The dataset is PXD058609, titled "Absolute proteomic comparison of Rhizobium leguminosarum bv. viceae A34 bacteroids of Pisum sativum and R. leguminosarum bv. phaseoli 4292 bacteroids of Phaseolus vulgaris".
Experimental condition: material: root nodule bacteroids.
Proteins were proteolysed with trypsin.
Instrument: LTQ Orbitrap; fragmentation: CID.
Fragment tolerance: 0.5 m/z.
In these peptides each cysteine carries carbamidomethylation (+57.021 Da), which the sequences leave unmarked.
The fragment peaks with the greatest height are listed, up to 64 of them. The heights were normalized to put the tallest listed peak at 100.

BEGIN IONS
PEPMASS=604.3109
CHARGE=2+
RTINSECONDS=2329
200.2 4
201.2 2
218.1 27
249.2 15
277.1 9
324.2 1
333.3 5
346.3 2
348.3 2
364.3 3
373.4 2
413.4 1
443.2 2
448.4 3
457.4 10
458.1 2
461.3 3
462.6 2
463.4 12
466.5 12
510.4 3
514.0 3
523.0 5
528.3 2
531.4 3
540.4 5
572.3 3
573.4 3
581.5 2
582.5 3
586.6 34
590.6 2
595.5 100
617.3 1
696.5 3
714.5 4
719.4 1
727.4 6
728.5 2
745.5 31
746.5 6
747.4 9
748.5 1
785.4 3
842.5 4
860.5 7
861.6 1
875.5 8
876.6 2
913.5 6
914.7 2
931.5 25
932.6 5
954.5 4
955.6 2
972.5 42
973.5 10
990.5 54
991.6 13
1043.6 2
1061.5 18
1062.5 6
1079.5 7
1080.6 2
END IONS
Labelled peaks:
200.2  y_2-H2O
218.1  y_2
249.2  a_2
277.1  b_2
333.3  y_3
348.3  b_3
373.4  y_6(2+)
443.2  y_4-H2O
457.4  y_8-H2O(2+)
461.3  y_4
463.4  b_4
466.5  y_8(2+)
572.3  a_5
582.5  b_5-H2O
595.5  p-H2O(2+)
727.4  y_6-H2O
745.5  y_6
746.5  y_6+i
747.4  b_6
748.5  b_6+i
842.5  y_7-H2O
860.5  y_7
861.6  y_7+i
875.5  b_7
876.6  b_7+i
913.5  y_8-H2O
914.7  y_8-H2O+i
931.5  y_8
932.6  y_8+i
972.5  b_8-H2O
990.5  b_8
991.6  b_8+i
1043.6  b_9-H2O
1061.5  b_9
1062.5  b_9+i
Leading candidate: YLADHFKDAK, 0.99
PTMs: none | Elemental formula: C56H82N14O16 | Precursor mass error: +3.2 ppm | Matched intensity: 79% | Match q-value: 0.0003